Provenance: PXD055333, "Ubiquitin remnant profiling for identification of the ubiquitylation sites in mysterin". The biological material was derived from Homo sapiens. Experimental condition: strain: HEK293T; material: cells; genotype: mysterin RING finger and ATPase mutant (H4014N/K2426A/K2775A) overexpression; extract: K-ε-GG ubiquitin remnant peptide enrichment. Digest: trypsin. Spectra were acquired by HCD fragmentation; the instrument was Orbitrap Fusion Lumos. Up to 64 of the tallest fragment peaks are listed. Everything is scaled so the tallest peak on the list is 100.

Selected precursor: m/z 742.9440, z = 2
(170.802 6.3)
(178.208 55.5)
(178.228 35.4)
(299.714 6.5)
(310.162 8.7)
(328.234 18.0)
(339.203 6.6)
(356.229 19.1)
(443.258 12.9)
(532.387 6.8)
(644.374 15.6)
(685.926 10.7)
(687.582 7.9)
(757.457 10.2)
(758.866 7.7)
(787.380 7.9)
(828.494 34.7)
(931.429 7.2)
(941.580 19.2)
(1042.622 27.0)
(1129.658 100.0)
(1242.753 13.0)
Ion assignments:
ion	m/z
y_11	1129.658
y_8	828.494
y_10	1042.622
y_9	941.580
b_2	356.229
a_2	328.234
y_6	644.374
y_12	1242.753
b_3	443.258
y_7	757.457
b_2-NH3	339.203
Rank 1: K[GG]LSTIALALGVER
Conf.: firm
Calculated monoisotopic mass: 1483.8722 Da; Precursor error: +0.8 ppm; Backbone bonds with an ion: 7 of 12; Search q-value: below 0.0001